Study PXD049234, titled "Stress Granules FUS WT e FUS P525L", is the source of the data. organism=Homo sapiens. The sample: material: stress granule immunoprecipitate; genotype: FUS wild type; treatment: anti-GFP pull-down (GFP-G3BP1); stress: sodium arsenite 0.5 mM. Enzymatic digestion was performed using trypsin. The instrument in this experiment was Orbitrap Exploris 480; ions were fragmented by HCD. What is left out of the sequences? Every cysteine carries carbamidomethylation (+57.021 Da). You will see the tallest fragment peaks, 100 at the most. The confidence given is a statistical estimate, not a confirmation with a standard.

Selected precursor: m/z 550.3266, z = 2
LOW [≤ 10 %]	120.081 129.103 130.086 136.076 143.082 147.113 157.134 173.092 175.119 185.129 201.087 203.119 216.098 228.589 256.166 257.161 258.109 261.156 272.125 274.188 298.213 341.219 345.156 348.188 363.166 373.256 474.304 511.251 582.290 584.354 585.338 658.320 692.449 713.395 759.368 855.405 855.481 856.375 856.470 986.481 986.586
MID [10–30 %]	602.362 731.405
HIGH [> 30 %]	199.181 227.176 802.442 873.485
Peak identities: 873.49 (y8) | 199.18 (a2) | 802.44 (y7) | 227.18 (b2) | 731.41 (y6) | 602.36 (y5) | 175.12 (y1) | 298.21 (b3) | 474.30 (y4) | 274.19 (y2) | 143.08 (int(AA)) | 185.13 (int(LA)) | 373.26 (y3) | 157.13 (int(LA-CO)) | 713.40 (y6-H2O) | 201.09 (int(AE)) | 257.16 (y2-NH3) | 256.17 (int(LAA)) | 585.34 (y5-NH3) | 272.13 (int(AAE)) | 258.11 (int(EQ)) | 173.09 (int(AE-CO)) | 584.35 (y5-H2O)
Possible identities:
* LLAAEQTVVR | confident, 99%
Chemical formula: C48H86N14O15 | Precursor error: -1.0 ppm | Backbone bonds with an ion: 8 of 9 | Species: Homo sapiens | Order not fixed by the main ion series: none